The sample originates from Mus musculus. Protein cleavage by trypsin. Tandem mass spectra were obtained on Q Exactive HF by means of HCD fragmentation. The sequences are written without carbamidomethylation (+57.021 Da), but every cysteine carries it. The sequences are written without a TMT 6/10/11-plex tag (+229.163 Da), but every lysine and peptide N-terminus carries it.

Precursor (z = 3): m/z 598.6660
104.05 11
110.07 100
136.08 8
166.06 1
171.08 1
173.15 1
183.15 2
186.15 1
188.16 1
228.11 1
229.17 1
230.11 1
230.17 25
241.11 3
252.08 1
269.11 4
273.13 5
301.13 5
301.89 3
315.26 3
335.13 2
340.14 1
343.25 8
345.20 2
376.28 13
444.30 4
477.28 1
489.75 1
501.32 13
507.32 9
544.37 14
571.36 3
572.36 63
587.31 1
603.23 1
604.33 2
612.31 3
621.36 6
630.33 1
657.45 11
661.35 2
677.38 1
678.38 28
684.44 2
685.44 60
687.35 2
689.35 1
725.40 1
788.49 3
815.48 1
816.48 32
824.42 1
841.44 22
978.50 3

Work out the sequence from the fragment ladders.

For precursor m/z 598.6660 and charge 3+: neutral mass 1792.976 Da.

y series, C-terminal end first, starting from the mass of water plus a proton (19.018):
y1 376.28: +357.26 = K(+229.16)
y2 507.32: +131.04 = M
y3 621.36: +114.04 = N
y4 678.38: +57.02 = G
y5 841.44: +163.06 = Y
y6 978.50: +137.06 = H
Mass difference, last y ion to MH+: 815.48 = a gap of unknown composition

Stepping through the b ions from the N-terminus, beginning from a proton (1.007):
b1 343.25: +342.24 = L/I with the terminal +229.16
b2 444.30: +101.05 = T
b3 501.32: +57.02 = G
b4 572.36: +71.04 = A
b5 685.44: +113.08 = L/I
b6 816.48: +131.04 = M

The matching sequence is LTGAIMHYGNMK, which has a calculated mass of 1792.973 Da. The ladders do not distinguish L from I.

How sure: 99%
Ions assigned: 104.05 immonium M, 110.07 immonium H, 136.08 immonium Y, 230.11 int. TGA, 230.17 whole tag, 241.11 int. MH-CO, 269.11 int. MH, 273.13 int. HY-CO, 301.13 int. HY, 315.26 a1, 335.13 int. YGN, 343.25 b1, 376.28 y1, 444.30 b2, 477.28 b7++, 489.75 y6++, 501.32 b3, 507.32 y2, 544.37 a4, 572.36 b4, 604.33 y3-NH3, 621.36 y3, 657.45 a5, 661.35 y4-NH3, 678.38 y4, 685.44 b5, 788.49 a6, 816.48 b6, 824.42 y5-NH3, 841.44 y5, 978.50 y6